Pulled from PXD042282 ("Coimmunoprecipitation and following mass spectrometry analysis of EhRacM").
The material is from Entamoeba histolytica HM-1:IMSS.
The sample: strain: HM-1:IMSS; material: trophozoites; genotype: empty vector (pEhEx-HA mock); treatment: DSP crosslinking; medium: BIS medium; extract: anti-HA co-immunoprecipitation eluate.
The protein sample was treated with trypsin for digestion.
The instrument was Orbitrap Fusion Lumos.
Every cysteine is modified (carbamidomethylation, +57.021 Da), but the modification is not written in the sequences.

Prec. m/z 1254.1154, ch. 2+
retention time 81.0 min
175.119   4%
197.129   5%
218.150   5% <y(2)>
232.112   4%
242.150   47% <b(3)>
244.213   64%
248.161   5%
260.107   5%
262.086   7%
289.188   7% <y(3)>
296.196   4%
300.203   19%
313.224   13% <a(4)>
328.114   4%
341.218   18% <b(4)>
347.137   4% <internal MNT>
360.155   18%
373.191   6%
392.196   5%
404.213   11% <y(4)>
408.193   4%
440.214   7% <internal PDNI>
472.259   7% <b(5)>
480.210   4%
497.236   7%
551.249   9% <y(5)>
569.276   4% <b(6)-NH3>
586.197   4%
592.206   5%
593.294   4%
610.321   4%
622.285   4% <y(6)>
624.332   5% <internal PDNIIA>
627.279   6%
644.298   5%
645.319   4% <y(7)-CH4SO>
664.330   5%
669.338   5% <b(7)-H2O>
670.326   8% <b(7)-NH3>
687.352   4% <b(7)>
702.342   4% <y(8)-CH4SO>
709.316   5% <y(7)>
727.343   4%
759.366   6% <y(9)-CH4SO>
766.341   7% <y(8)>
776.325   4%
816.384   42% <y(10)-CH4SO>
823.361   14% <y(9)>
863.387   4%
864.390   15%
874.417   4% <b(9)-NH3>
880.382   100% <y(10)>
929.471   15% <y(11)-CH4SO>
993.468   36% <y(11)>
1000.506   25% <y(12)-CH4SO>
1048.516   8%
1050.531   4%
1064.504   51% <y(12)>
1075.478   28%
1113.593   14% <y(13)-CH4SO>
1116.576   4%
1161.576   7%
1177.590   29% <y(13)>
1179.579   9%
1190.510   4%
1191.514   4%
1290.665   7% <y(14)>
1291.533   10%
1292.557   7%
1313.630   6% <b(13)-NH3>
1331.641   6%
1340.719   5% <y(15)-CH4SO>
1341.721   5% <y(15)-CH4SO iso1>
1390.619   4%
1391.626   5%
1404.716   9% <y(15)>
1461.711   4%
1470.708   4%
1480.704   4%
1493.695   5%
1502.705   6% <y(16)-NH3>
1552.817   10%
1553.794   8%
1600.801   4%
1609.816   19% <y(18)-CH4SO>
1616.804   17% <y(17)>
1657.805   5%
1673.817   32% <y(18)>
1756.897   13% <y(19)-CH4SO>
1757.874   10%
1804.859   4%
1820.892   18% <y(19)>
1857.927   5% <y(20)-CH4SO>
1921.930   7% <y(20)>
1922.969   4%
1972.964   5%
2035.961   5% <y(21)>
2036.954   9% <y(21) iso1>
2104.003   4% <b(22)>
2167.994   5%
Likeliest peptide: GLAVMNTFGPDNIIAIGGGSAM(+15.99)DAAK, very strong
PTMs: oxidation on M22 | Formula: C107H175N29O36S2 | Calculated monoisotopic mass: 2506.2196 Da | Error: -1.3 ppm | Explained intensity: 63% | Bond coverage: 21 of 25 | Order not shown by the fragments: G1-A3, P10-D11, A25-K26